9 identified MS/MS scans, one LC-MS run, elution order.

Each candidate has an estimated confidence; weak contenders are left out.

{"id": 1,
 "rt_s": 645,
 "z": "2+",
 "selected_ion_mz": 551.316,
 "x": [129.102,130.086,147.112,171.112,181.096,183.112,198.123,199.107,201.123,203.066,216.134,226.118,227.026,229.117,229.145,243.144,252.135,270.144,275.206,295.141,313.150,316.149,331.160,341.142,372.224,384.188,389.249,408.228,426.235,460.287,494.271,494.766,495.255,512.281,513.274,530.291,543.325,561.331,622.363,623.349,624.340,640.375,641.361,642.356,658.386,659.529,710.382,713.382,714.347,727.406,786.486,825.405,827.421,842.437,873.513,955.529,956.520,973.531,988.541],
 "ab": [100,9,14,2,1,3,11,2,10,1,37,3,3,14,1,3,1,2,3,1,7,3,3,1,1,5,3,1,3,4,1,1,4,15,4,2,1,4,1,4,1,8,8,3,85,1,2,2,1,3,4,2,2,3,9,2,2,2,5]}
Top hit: LDSKPTANKK
Reliability: 0.99
Alternative assignments: -
Theoretical neutral mass: 1100.6190 Da | Explained intensity: 89% | From protein: Coronin-1C (CORO1C, Q9ULV4) | Protein's organism: Homo sapiens | Cleavage: one end was not made by the enzyme
Ions assigned:
129.102 → y1-H2O+
130.086 → y1-NH3+
147.112 → y1+
171.112 → int(PT-CO)
181.096 → int(PT-H2O)
198.123 → int(SK-H2O)
199.107 → int(PT)
201.123 → a2+
203.066 → int(DS)
216.134 → int(SK)
229.117 → b2+
243.144 → int(NK)
252.135 → int(PTA-H2O)
270.144 → int(PTA)
275.206 → y2+
313.150 → int(DSK-H2O)
316.149 → b3+
331.160 → int(DSK)
372.224 → y3-NH3+
384.188 → int(PTAN)
389.249 → y3+
426.235 → b4-H2O+
460.287 → y4+
494.766 → y9++
512.281 → int(PTANK)
543.325 → y5-H2O+
561.331 → y5+
624.340 → b6-H2O+
640.375 → y6-H2O+
641.361 → y6-NH3+
658.386 → y6+
713.382 → b7+
786.486 → y7+
827.421 → b8+
873.513 → y8+
955.529 → b9+
988.541 → y9+

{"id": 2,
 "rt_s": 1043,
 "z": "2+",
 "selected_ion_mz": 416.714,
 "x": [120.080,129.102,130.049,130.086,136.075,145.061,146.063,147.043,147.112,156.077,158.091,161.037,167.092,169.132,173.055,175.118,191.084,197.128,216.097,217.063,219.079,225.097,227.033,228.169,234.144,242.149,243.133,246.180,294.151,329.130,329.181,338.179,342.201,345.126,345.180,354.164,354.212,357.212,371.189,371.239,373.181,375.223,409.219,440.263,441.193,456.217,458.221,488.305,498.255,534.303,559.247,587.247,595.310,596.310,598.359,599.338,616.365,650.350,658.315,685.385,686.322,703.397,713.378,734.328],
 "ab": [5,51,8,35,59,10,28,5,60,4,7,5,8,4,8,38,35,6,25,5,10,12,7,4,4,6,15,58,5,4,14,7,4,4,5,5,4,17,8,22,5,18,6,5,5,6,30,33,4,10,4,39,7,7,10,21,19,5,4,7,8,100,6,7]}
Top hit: M(ox)S(-h2o)QLEVK
Reliability: 0.90
Alternative assignments: -
Theoretical neutral mass: 831.4160 Da | Explained intensity: 40% | From protein: Desmoplakin (DSP, P15924) | Protein's organism: Homo sapiens
Ions assigned:
129.102 → y1-H2O+
130.086 → y1-NH3+
147.112 → y1+
217.063 → b2+
228.169 → y2-H2O+
246.180 → y2+
342.201 → int(LEV)
357.212 → y3-H2O+
371.189 → int(QLE)
375.223 → y3+
488.305 → y4+
587.247 → b5+
598.359 → y5-H2O+
599.338 → y5-NH3+
616.365 → y5+
685.385 → y6+
686.322 → b6+

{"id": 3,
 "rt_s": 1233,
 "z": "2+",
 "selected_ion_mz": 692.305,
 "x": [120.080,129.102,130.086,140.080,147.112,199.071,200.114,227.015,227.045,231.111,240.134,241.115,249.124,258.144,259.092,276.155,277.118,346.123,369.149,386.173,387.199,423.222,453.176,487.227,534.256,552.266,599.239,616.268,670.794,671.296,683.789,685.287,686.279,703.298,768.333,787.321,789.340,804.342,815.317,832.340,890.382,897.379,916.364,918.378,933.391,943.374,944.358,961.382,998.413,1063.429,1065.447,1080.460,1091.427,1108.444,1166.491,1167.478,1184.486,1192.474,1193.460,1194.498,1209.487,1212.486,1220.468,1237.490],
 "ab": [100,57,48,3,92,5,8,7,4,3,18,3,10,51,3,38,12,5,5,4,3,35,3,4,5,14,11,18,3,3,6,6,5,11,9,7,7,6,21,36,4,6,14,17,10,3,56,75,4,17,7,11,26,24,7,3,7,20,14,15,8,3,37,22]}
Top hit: (carb)-RGETESEEFEK
Reliability: 0.90
Alternative assignments: -
Theoretical neutral mass: 1382.5950 Da | Explained intensity: 83% | From protein: Caldesmon (CALD1, Q05682) | Protein's organism: Homo sapiens
Ions assigned:
120.080 → imm(F)
129.102 → y1-H2O+
130.086 → y1-NH3+
147.112 → y1+
200.114 → b1+
249.124 → int(EF-CO)
258.144 → y2-H2O+
259.092 → int(EE)
276.155 → y2+
277.118 → int(EF)
346.123 → int(ESE)
369.149 → b3-NH3+
386.173 → b3+
423.222 → y3+
487.227 → b4+
534.256 → y4-H2O+
552.266 → y4+
599.239 → b5-NH3+
616.268 → b5+
683.789 → precursor-NH3++
685.287 → b6-H2O+
686.279 → b6-NH3+
703.298 → b6+
768.333 → y6+
804.342 → a7+
815.317 → b7-NH3+
832.340 → b7+
897.379 → y7+
933.391 → a8+
943.374 → b8-H2O+
944.358 → b8-NH3+
961.382 → b8+
998.413 → y8+
1080.460 → a9+
1091.427 → b9-NH3+
1108.444 → b9+
1166.491 → y10-H2O+
1167.478 → y10-NH3+
1184.486 → y10+
1220.468 → b10-NH3+
1237.490 → b10+

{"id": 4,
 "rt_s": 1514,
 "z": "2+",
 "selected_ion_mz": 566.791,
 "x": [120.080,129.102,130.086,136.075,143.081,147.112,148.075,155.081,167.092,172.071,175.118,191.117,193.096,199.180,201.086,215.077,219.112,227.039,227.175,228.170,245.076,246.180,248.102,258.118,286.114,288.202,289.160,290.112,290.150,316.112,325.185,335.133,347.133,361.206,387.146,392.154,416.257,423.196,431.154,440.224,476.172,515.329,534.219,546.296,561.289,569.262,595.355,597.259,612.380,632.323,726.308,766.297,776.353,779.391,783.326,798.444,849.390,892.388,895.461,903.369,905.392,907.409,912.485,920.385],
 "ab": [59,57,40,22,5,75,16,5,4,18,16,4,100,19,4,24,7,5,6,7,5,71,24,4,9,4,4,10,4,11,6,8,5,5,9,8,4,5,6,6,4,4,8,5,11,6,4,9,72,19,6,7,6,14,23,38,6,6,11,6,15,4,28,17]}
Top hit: (cam)-YNGEPVQIR
Reliability: 0.90
Alternative assignments: -
Theoretical neutral mass: 1131.5673 Da | Explained intensity: 31% | From protein: Villin-1 (VIL1, P09327) | Protein's organism: Homo sapiens
Ions assigned:
136.075 → imm(Y)
175.118 → y1+
193.096 → a1+
288.202 → y2+
325.185 → int(PVQ)
335.133 → b2+
392.154 → b3+
416.257 → y3+
515.329 → y4+
595.355 → y5-NH3+
612.380 → y5+
798.444 → y7+
895.461 → y8-NH3+
912.485 → y8+

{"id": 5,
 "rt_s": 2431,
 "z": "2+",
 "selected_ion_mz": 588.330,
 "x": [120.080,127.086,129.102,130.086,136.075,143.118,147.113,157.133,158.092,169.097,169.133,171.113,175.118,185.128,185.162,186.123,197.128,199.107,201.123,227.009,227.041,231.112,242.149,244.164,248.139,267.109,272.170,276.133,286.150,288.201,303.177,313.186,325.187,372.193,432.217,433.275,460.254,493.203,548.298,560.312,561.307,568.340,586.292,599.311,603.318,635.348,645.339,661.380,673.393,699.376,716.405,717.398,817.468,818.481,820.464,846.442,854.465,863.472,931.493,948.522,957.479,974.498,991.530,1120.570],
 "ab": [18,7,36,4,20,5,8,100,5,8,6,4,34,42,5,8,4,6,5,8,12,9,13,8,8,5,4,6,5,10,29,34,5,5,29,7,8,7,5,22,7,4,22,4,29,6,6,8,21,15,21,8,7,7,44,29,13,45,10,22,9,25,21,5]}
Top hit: ALQFLK(carb)EQR
Reliability: 0.90
Alternative assignments: -
Theoretical neutral mass: 1174.6459 Da | Explained intensity: 56%
Ions assigned:
120.080 → imm(F)
157.133 → a2+
158.092 → y1-NH3+
175.118 → y1+
185.128 → b2+
242.149 → int(LQ)
248.139 → int(QF-CO)
276.133 → int(QF)
286.150 → y2-NH3+
303.177 → y2+
313.186 → b3+
432.217 → y3+
460.254 → b4+
586.292 → y4-NH3+
603.318 → y4+
699.376 → y5-NH3+
716.405 → y5+
846.442 → y6-NH3+
863.472 → y6+
974.498 → y7-NH3+
991.530 → y7+

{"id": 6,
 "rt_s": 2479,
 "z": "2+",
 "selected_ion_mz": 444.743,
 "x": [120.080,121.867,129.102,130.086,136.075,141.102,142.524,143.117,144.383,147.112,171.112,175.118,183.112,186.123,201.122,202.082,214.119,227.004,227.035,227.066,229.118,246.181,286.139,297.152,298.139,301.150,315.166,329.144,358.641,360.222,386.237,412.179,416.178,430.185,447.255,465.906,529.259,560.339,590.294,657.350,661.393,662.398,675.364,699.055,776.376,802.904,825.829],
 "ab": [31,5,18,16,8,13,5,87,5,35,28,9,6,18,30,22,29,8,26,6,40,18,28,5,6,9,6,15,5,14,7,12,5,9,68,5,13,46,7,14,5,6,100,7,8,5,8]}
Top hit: (carb)-GLDISNVK
Reliability: 0.85
Alternative assignments: -
Theoretical neutral mass: 887.4712 Da | Explained intensity: 59% | From protein: ATP-dependent RNA helicase DDX3X (DDX3X, O00571) | Protein's organism: Homo sapiens
Ions assigned:
129.102 → y1-H2O+
130.086 → y1-NH3+
147.112 → y1+
183.112 → int(IS-H2O)
186.123 → a2+
201.122 → int(IS)
202.082 → int(SN)
214.119 → b2+
229.118 → int(LD)
246.181 → y2+
301.150 → a3+
315.166 → int(ISN)
329.144 → b3+
360.222 → y3+
447.255 → y4+
529.259 → b5+
560.339 → y5+
657.350 → y6-H2O+
675.364 → y6+

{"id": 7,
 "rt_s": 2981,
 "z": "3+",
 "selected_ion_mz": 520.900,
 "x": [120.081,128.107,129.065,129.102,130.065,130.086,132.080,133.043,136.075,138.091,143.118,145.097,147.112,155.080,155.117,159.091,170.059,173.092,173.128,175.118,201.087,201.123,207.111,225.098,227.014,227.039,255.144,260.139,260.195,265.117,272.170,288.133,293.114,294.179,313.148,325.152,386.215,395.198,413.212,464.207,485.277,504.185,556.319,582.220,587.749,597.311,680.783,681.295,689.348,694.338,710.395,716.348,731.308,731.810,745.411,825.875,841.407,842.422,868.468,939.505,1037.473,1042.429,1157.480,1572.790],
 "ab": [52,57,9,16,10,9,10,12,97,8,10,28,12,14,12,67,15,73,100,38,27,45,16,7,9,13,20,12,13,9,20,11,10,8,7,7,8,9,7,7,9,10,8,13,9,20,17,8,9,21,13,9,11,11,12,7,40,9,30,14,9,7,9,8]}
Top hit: VTWDSSFC(cam)AVNPR plus a sodium ion in place of a proton (+21.982 Da), site not determined
Reliability: 0.90
Alternative assignments: -
From protein: Coronin-1C (CORO1C, Q9ULV4) | Protein's organism: Homo sapiens
Ions assigned:
120.081 → imm(F)
133.043 → imm(C(cam))
159.091 → imm(W)
173.128 → a2+
175.118 → y1+
201.123 → b2+
255.144 → y2-NH3+
272.170 → y2+
386.215 → y3+
485.277 → y4+
556.319 → y5+
587.749 → y10++
680.783 → y11++
716.348 → y6+
731.308 → y12++
731.810 → y12++ M+1
1037.473 → y9+
1157.480 → b10-H2O+

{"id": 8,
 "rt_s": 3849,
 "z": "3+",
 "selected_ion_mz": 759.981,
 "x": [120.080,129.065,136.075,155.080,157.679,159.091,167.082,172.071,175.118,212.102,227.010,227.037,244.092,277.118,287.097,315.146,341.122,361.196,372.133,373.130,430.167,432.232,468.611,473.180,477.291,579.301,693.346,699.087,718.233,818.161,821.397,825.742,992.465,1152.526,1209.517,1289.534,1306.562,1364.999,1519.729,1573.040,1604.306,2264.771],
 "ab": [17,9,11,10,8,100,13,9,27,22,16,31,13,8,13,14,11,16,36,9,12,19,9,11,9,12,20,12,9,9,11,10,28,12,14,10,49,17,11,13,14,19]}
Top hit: (carb)-AGDWQC(cam)PNPGC(cam)GNQNFAWR
Reliability: 0.85
Alternative assignments: -
Theoretical neutral mass: 2276.9229 Da | Explained intensity: 62% | From protein: RNA-binding protein EWS (EWSR1, Q01844) | Protein's organism: Homo sapiens
Ions assigned:
120.080 → imm(F)
155.080 → int(PG)
159.091 → imm(W)
172.071 → b2+
175.118 → y1+
212.102 → int(PN)
287.097 → b3+
315.146 → int(WQ)
361.196 → y2+
372.133 → int(C(cam)PN)
430.167 → int(DWQ)
432.232 → y3+
473.180 → b4+
579.301 → y4+
693.346 → y5+
821.397 → y6+
992.465 → y8+
1209.517 → y10+
1289.534 → y11-NH3+
1306.562 → y11+

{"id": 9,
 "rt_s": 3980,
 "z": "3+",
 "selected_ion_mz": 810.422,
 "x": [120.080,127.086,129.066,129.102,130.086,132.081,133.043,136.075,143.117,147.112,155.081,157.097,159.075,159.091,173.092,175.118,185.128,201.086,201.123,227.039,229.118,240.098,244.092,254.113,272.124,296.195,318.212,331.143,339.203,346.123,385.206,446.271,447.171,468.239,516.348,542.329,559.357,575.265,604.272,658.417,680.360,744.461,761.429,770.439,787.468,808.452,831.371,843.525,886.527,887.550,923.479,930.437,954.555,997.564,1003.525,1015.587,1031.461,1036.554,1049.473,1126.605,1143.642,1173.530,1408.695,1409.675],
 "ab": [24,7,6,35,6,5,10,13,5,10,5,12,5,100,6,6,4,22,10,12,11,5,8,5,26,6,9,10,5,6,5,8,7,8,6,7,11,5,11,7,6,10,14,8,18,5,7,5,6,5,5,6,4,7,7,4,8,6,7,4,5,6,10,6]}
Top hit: EAALTSEEVGADLEQVEVLQK(carb)K
Reliability: 0.90
Alternative assignments: -
Theoretical neutral mass: 2428.2333 Da | Explained intensity: 40% | From protein: Spectrin alpha chain, non-erythrocytic 1 (SPTAN1, Q13813) | Protein's organism: Homo sapiens
Ions assigned:
129.102 → y1-H2O+
130.086 → y1-NH3+
147.112 → y1+
173.092 → a2+
201.086 → b2+
244.092 → int(GAD)
254.113 → b3-H2O+
272.124 → b3+
318.212 → y2+
346.123 → int(SEE)
385.206 → b4+
446.271 → y3+
447.171 → int(TSEE)
468.239 → b5-H2O+
542.329 → y4-NH3+
559.357 → y4+
658.417 → y5+
770.439 → y6-NH3+
787.468 → y6+
831.371 → b8+
886.527 → y7+
930.437 → b9+
997.564 → y8-NH3+
1126.605 → y9-NH3+
1143.642 → y9+
1173.530 → b12+

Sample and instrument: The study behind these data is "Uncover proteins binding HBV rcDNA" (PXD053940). This sample is of Homo sapiens origin. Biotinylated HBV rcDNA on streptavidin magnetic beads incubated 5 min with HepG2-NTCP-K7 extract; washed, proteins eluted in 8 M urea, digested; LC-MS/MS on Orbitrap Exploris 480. Sample details: strain: HepG2-NTCP-K7; material: cell extract; time: 5 min; extract: streptavidin bead pull-down, urea elution. Protease used: trypsin. Peptides were fragmented with HCD and the spectra were recorded on Orbitrap Exploris 480.